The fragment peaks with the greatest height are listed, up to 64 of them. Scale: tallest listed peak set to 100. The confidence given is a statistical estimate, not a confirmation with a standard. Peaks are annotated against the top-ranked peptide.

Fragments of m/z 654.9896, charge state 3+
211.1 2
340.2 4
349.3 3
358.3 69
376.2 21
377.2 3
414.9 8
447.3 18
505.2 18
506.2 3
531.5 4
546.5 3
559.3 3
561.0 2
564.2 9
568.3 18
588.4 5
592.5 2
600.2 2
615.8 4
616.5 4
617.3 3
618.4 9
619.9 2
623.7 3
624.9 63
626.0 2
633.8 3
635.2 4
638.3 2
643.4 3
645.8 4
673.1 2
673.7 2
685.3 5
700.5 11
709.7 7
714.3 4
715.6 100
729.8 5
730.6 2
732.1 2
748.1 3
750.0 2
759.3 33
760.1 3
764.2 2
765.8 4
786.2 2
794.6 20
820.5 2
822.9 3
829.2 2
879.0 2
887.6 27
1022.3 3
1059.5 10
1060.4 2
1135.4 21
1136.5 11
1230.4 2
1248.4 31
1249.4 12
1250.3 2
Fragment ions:
376.2  y1 +K[TMT6plex]
505.2  y2 +E
618.4  y3 +L
715.6  y4 +P
700.5  y10++
822.9  y12++ +NM
887.6  y13++ +E
564.2  b4
635.2  b5 +A
764.2  b6 +E
447.3  b7++ +E
1022.3  b8 +E
1135.4  b9 +L
568.3  b9++
1248.4  b10 +L
624.9  b10++
729.8  b12++ +PL
794.6  b13++ +E
559.3  b9-H2O++
615.8  b10-H2O++
358.3  y1-H2O or y4++
377.2  y1 iso1
506.2  y2 iso1
1136.5  b9 iso1
1249.4  b10 iso1
Peptide matches:
- [Acetyl]-M[Oxidation]ENMAEEELLPLEK[TMT6plex]	95%
Mods: acetylation on the N-terminus, oxidation on M1 and a TMT 6/10/11-plex tag on K14
Formula: C81[13C]4H140N17[15N]O30S2
Matched intensity: 76%
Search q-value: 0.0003
Source protein: tRNA (guanine(27)-N(2))-dimethyltransferase (TRMT1L, Q7Z2T5)
Organism: Homo sapiens
Observed mass: 1961.947 Da

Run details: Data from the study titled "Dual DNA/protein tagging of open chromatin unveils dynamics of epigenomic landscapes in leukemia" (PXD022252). This sample is of Homo sapiens origin. Biotin-labelled nuclear lysates enriched on streptavidin beads, on-bead LysC/trypsin digestion, TMT labelling, pooling, basic reversed-phase fractionation into 24 fractions; nanoLC on Accucore C18, Orbitrap Fusion with SPS-MS3 TMT quantification. Recorded for this sample: material: nuclear lysate; extract: streptavidin enrichment of biotin-tagged chromatin proteins. Proteins were proteolysed with trypsin. Which instrument and fragmentation? LTQ Orbitrap and CID. Expect fragment mass errors of up to 0.5 m/z.